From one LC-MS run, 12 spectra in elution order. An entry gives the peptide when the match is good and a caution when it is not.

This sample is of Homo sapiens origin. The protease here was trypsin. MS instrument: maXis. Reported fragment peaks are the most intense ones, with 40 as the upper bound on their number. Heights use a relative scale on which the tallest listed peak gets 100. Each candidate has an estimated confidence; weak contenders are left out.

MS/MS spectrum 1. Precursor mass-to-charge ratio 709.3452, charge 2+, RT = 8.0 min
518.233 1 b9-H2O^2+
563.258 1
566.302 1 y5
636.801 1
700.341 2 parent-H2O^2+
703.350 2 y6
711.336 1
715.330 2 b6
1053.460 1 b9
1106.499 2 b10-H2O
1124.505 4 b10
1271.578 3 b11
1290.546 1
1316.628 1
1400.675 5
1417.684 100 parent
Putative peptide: RSENIN[Deamidated]HNSAFK 0.65; alternatively RSEN[Deamidated]INHNSAFK 0.20
The doubt is over which residue is modified.

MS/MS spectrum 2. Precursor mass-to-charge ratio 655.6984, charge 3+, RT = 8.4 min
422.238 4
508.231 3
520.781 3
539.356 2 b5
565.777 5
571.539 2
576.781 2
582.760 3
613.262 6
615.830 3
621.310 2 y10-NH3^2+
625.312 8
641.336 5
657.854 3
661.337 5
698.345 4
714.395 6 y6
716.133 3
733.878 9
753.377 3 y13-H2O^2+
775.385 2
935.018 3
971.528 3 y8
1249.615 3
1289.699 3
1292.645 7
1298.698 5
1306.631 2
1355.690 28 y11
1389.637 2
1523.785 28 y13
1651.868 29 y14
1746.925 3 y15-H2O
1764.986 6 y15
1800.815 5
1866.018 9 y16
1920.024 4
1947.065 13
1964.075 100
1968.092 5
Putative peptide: VTIKPAPE[Carbamidomethyl]TEKRPQDAK 0.60; alternatively VTIKPAPETEK[Carbamidomethyl]RPQDAK 0.05
The doubt is over which residue is modified.

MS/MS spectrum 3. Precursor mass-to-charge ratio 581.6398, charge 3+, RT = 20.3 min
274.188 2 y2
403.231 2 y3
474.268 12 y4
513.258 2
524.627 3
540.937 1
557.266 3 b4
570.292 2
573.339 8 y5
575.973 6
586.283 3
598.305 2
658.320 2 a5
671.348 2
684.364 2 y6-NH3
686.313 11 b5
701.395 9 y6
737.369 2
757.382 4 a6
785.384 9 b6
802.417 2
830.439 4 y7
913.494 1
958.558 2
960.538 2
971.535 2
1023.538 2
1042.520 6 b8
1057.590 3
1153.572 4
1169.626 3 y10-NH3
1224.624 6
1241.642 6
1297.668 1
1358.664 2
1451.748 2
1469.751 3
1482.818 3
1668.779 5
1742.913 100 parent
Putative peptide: [Carbamidomethyl]-DRLDEVKEQVAEVR 0.45; alternatively D[Carbamidomethyl]RLDEVKEQVAEVR 0.15; alternatively DRLD[Carbamidomethyl]EVKEQVAEVR 0.15
The doubt is over which residue is modified.

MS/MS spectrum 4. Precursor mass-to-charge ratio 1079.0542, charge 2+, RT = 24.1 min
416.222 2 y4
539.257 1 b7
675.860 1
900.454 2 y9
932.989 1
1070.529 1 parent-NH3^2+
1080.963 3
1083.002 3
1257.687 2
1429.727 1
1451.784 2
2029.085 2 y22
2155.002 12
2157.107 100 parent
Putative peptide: GAQGPAGPAGPP[Oxidation]GLIGEQGISGPR 0.35

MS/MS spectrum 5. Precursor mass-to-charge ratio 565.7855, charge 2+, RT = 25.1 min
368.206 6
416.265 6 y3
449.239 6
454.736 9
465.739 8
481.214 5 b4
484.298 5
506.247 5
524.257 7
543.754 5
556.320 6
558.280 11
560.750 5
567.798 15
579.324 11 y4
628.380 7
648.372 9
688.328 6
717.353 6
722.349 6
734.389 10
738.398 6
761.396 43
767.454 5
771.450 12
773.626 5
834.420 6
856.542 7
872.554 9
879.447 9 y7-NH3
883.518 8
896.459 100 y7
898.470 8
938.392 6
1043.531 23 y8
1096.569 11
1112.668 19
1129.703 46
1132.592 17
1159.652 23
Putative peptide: SFYT[Dehydrated]AYLQR 0.85
Calculated mass: 1129.5556 Da
Matched intensity: 30%

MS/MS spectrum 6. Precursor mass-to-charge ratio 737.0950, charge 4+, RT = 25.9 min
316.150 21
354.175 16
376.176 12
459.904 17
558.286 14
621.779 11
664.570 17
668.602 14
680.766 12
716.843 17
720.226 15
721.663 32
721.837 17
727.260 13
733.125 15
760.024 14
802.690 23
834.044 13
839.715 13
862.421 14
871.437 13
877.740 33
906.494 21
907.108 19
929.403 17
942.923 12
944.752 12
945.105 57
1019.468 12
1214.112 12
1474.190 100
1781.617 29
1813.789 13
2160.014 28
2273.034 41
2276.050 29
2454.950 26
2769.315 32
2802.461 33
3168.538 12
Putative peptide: no confident match

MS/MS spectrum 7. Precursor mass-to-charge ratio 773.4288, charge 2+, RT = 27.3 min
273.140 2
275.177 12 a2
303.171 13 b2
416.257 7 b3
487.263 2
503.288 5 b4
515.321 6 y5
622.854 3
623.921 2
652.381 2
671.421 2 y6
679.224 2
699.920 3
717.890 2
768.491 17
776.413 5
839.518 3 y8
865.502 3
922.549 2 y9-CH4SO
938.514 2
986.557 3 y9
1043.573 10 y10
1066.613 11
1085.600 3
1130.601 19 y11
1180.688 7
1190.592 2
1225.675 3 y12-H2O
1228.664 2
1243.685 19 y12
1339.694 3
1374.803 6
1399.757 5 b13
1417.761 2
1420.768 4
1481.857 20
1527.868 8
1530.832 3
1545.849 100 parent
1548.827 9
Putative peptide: [Delta:H(2)C(2)]-IYISGM[Oxidation]APRPSLAK 0.80

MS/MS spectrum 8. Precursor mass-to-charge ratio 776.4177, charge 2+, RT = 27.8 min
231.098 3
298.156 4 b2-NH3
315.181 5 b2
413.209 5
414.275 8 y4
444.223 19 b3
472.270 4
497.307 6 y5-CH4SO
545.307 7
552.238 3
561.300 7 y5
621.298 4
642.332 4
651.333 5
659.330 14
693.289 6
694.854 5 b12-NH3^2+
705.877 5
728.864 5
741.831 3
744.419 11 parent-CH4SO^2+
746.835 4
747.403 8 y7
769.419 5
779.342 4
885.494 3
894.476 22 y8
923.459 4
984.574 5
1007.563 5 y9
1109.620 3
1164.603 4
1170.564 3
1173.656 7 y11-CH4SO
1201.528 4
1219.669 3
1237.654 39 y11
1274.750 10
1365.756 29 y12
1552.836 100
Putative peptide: WKETLFSVM[Oxidation]PGLK 0.60

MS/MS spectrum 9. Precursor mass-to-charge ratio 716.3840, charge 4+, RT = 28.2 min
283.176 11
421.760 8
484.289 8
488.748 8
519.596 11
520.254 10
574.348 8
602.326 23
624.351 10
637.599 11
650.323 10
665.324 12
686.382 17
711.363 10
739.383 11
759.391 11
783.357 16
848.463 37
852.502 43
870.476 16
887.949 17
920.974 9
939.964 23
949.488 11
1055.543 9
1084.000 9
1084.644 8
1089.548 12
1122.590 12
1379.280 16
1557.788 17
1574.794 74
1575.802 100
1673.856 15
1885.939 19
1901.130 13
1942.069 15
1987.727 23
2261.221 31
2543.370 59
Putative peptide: no peptide assigned

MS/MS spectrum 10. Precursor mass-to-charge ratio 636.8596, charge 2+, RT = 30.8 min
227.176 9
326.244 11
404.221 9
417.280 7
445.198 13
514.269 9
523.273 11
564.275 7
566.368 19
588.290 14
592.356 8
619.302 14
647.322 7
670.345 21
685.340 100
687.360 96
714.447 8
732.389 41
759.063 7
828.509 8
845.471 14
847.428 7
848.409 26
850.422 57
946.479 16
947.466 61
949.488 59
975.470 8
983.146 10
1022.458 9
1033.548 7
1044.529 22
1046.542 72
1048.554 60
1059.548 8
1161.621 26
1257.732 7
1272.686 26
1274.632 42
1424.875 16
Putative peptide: no peptide assigned

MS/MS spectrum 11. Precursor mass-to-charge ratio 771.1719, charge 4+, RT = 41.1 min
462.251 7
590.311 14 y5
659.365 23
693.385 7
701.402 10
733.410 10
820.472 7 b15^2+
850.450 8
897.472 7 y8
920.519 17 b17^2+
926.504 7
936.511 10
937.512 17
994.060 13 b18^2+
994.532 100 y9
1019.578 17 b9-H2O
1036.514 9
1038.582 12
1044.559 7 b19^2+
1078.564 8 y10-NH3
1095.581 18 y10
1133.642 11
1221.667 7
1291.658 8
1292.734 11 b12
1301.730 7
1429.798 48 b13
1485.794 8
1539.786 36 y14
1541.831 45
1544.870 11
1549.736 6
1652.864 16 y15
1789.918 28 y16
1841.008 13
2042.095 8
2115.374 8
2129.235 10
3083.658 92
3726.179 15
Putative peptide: LLSHC[Carbamidomethyl]LLVTLAAHLPAEFTPAVHASLD[Carbamidomethyl]K 0.20; alternatively LLSHC[Carbamidomethyl]LLVTLAAHLPAEFTPAVH[Carbamidomethyl]ASLDK 0.10
The doubt is over which residue is modified.

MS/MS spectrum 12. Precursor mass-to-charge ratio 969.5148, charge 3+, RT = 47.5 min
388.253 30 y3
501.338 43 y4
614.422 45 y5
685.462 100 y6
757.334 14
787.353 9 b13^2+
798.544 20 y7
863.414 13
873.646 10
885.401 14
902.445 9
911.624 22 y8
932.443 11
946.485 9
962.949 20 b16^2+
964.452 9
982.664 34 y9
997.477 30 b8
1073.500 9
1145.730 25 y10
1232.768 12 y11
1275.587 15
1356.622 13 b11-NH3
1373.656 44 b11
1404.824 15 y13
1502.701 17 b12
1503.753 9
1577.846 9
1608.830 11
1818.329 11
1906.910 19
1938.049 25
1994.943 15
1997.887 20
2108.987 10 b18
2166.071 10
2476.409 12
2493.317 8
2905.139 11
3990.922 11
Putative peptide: [Carbamyl]-WEDPGKQLYNVEATSYALLALLQLK 0.65; alternatively WEDPGK[Carbamyl]QLYNVEATSYALLALLQLK 0.15
The doubt is over which residue is modified.